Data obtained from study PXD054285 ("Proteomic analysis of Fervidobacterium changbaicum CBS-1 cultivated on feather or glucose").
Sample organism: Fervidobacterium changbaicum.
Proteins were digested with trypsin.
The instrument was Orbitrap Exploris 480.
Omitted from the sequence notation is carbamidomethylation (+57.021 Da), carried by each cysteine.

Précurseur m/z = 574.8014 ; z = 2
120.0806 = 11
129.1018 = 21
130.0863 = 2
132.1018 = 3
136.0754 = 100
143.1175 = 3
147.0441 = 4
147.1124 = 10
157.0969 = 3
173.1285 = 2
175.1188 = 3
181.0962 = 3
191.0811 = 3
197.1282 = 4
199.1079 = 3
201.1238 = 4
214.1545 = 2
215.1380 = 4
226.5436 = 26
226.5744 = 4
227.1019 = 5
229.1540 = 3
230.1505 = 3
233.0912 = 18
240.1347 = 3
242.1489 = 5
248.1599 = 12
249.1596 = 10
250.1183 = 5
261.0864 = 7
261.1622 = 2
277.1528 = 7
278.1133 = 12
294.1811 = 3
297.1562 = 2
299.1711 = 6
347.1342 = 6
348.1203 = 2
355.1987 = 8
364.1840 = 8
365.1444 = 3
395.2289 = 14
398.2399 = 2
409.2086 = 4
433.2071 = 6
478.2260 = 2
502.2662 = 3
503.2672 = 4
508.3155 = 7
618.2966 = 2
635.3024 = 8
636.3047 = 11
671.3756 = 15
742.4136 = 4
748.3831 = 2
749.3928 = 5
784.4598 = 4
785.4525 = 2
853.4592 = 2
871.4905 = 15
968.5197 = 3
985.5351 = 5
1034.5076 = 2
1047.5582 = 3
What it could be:
* YNSLYLFTK (0.99)
Modifications: none
Monoisotopic mass: 1147.5914 Da
Intensity explained: 61%
Backbone bonds with an ion: 8 of 8
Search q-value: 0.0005
Protein: O-antigen ligase family protein (CBS1_09395, A0AAE6CEF7)
Location: 732-740
Measured neutral mass: 1147.588 Da
Marked peaks:
- immonium F, 120.0806
- y1-H2O, 129.1018
- y1-NH3, 130.0863
- immonium Y, 136.0754
- y1, 147.1124
- int(SL-CO), 173.1285
- int(SL), 201.1238
- y2-H2O, 230.1505
- y2, 248.1599
- int(LY-CO), 249.1596
- a2, 250.1183
- b2-NH3, 261.0864
- int(LY), 277.1528
- b2, 278.1133
- b3-H2O, 347.1342
- b3-NH3, 348.1203
- int(SLY), 364.1840
- b3, 365.1444
- y3, 395.2289
- b4, 478.2260
- y4, 508.3155
- y5, 671.3756
- y6, 784.4598
- y7, 871.4905
- y8, 985.5351